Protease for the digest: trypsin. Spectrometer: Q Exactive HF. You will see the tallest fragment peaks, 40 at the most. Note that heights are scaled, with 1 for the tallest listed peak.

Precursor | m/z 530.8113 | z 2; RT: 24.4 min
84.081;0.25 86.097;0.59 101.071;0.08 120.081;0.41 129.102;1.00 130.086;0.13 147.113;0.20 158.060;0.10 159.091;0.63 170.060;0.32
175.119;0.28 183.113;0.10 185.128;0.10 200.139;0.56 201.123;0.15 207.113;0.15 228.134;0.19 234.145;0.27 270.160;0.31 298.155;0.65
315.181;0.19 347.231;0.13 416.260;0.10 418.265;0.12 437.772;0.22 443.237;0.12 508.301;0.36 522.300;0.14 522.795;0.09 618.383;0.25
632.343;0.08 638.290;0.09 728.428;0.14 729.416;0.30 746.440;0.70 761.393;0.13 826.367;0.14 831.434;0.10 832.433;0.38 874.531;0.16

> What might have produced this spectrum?
WKQSIALSK [very high]

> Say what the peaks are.
imm. K-NH3 84.081, imm. L/I 86.097, imm. Q 101.071, y1-H2O 129.102, y1-NH3 130.086, y1 147.113, imm. W 159.091, internal-IA 185.128, y4-NH3++ 201.123, y2 234.145, b2-NH3 298.155, b2 315.181, y3 347.231, y4 418.265, y8++ 437.772, b3 443.237, precursor-NH3++ 522.300, y6 618.383, y7-H2O 728.428, y7-NH3 729.416, y7 746.440, y8 874.531

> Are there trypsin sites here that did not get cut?
Missed after K2; count 1.